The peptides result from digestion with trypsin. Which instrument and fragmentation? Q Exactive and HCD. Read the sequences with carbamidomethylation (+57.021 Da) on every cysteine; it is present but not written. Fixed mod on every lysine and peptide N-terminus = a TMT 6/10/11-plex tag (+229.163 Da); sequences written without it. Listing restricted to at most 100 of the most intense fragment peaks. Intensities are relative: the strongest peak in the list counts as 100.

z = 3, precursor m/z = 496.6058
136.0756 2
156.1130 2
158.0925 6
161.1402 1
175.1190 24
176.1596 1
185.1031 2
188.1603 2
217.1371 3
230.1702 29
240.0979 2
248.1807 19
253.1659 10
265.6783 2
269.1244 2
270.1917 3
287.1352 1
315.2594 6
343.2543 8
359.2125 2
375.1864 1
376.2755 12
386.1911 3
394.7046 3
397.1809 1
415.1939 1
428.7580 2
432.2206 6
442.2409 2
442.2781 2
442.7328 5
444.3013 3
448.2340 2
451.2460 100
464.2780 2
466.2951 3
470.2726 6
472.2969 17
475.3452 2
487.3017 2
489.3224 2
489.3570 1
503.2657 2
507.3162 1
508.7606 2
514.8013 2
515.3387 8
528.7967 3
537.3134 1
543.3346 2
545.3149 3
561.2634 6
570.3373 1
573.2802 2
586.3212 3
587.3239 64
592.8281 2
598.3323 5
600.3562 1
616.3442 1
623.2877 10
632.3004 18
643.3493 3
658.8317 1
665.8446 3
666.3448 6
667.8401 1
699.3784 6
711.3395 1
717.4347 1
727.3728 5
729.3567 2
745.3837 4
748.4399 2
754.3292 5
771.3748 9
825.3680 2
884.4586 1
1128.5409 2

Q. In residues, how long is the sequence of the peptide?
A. 10 residues in total.

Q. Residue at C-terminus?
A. Arginine [R].

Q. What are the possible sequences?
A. IEDIRAEQER [almost certain, 99%]

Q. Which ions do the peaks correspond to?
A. {"y1+": 175.1190, "y3+": 432.2206, "y4+": 561.2634, "y5+": 632.3004, "y6++": 394.7046, "y7++": 451.2460, "y8++": 508.7606, "y9++": 573.2802, "b1+": 343.2543, "b2+": 472.2969, "b3+": 587.3239, "b5++": 428.7580, "b6++": 464.2780, "b7++": 528.7967, "b8++": 592.8281, "y1-NH3+": 158.0925, "y2-NH3+": 287.1352, "y3-NH3+": 415.1939, "y6-NH3+": 771.3748, "y6-NH3++": 386.1911, "y7-NH3+": 884.4586, "y7-H2O++": 442.2409, "y7-NH3++": 442.7328, "a1+": 315.2594, "a2+": 444.3013, "int. IR": 270.1917, "int. IRAE": 470.2726, "whole tag": 230.1702}